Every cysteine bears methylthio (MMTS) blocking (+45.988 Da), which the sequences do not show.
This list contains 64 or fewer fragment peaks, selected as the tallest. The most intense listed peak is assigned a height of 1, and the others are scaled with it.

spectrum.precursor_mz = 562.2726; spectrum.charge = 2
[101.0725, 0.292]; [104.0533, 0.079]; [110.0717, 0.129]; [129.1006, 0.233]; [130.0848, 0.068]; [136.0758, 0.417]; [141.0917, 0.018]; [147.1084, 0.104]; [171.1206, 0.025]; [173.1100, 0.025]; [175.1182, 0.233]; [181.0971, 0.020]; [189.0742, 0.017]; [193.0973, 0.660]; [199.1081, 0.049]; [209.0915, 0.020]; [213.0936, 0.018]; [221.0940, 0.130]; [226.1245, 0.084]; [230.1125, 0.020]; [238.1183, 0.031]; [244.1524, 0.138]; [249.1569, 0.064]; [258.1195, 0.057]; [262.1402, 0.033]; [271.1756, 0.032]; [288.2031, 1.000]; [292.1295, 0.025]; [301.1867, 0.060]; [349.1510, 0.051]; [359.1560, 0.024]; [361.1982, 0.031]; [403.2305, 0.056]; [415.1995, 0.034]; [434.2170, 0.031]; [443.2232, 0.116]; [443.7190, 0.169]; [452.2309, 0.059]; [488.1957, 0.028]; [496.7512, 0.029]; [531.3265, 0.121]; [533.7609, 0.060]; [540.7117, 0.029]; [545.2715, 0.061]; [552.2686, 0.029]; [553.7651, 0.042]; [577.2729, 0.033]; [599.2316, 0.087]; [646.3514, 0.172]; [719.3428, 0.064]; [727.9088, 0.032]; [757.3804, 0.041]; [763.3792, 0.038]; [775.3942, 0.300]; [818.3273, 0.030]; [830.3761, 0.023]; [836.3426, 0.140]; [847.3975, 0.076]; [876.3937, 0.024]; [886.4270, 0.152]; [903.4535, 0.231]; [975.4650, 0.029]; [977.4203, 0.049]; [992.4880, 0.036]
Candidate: GYQEDKDIR (firm)
PTMs: none; Precursor error: +0.1 ppm; Matched intensity: 69%; Bonds covered: 8 of 8; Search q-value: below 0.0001; Protein: Endoplasmic reticulum transmembrane helix translocase (ATP13A1, A0A8V0XGA8); Protein's organism: Gallus gallus; Observed mass: 1122.531 Da; Order not fixed by the main ion series: none
What each peak is:
ion	m/z
immonium Q	101.0725
immonium Y	136.0758
y1	175.1182
a2	193.0973
b2	221.0940
y2-NH3	271.1756
y2	288.2031
YQ internal	292.1295
b3	349.1510
DKD internal	359.1560
y3	403.2305
y7-H2O++	443.2232
y7-NH3++	443.7190
y7++	452.2309
EDKD internal	488.1957
y4	531.3265
y8++	533.7609
precursor-NH3++	553.7651
y5	646.3514
y6-H2O	757.3804
y6	775.3942
b7-H2O	818.3273
b7	836.3426
y7-NH3	886.4270
y7	903.4535

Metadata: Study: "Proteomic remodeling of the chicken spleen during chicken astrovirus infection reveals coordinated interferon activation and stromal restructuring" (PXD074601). Organism(s): Gallus gallus. Experimental condition: strain: specific-pathogen-free White Leghorn; material: spleen; time: 4 days post-infection. Protein cleavage by trypsin. Acquisition instrument: Q Exactive.